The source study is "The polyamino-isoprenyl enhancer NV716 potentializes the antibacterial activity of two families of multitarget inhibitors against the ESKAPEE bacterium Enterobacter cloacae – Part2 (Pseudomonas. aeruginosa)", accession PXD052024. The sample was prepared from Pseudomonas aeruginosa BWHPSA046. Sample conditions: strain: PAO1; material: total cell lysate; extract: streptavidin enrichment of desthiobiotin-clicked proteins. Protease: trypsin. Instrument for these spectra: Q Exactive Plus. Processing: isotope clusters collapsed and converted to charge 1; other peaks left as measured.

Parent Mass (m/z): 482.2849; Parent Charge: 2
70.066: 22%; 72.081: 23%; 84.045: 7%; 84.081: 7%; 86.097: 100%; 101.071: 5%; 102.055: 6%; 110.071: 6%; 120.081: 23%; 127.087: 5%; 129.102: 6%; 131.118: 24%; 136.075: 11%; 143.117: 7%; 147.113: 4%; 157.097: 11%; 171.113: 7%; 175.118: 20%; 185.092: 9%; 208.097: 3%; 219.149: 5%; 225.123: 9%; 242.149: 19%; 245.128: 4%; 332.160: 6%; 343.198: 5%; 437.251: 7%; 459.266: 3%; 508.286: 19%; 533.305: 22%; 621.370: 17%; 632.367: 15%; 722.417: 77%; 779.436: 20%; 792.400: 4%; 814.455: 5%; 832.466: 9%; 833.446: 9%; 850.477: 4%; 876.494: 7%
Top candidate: LQTLAYVR [near certain, 99%]
Calculated mass: 962.5549 Da
Precursor error: +0.3 ppm
Explained intensity: 60%
Backbone bonds with an ion: 6 of 7
Protein match: Biotin synthase (bioB, Q9I618)
Position in protein: 180-187
Organism: Pseudomonas aeruginosa
Order not fixed by the main ion series: Y6-V7
Peak labels: 175.12 is y1, 437.25 is y3, 508.29 is y4, 621.37 is y5, 722.42 is y6, 850.48 is y7, 242.15 is b2, 343.20 is b3, 832.47 is y7-H2O, 833.45 is y7-NH3, 225.12 is b2-NH3, 72.08 is immonium V, 84.05 is immonium Q-NH3, 86.10 is immonium L/I, 101.07 is immonium Q, 136.08 is immonium Y